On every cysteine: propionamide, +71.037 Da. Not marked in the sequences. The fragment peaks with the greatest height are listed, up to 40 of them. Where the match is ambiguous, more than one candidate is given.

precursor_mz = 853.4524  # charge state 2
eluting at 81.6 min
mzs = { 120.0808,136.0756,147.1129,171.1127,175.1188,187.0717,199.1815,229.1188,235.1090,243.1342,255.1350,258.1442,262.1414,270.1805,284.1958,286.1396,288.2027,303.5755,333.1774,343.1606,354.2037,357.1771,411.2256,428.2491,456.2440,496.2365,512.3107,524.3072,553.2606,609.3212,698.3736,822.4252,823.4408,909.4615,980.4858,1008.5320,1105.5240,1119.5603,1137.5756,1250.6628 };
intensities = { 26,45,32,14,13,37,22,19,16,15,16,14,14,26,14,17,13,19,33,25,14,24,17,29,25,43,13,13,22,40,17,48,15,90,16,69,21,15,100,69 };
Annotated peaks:
1137.5756  y11
909.4615  y9
1250.6628  y12
1008.5320  y10
822.4252  y8
136.0756  immonium Y
496.2365  y4
609.3212  y5
187.0717  b2
333.1774  y3
147.1129  y1
428.2491  a5
270.1805  VGL internal
343.1606  b4
456.2440  b5
229.1188  EV internal
286.1396  b3
698.3736  b7
980.4858  b11-H2O
235.1090  YA internal
243.1342  LE internal
1119.5603  y11-H2O
171.1127  GL internal
284.1958  GLL internal
262.1414  y2
258.1442  a3
Potential peptides:
#1 GEVGLLEVSGGVLYADK - very strong, 99%
Modifications: none
Formula: C76H124N18O26
Calculated mass: 1704.8934 Da
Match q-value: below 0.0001
Source protein: Peroxisomal sarcosine oxidase (PIPOX, Q29RU9)
Position in protein: 137-153
Taxon: Bos taurus
Precursor neutral mass: 1704.890 Da

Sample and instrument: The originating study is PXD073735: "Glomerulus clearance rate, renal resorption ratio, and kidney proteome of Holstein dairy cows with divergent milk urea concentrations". Taxon: Bos taurus. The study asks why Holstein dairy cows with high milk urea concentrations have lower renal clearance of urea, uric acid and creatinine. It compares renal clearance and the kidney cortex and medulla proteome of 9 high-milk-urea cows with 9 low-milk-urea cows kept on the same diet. Experimental condition: strain: German Holstein; material: kidney cortex and medulla; medium: total mixed ration, 15% crude protein. enzyme=trypsin. The measurements were made on Q Exactive HF.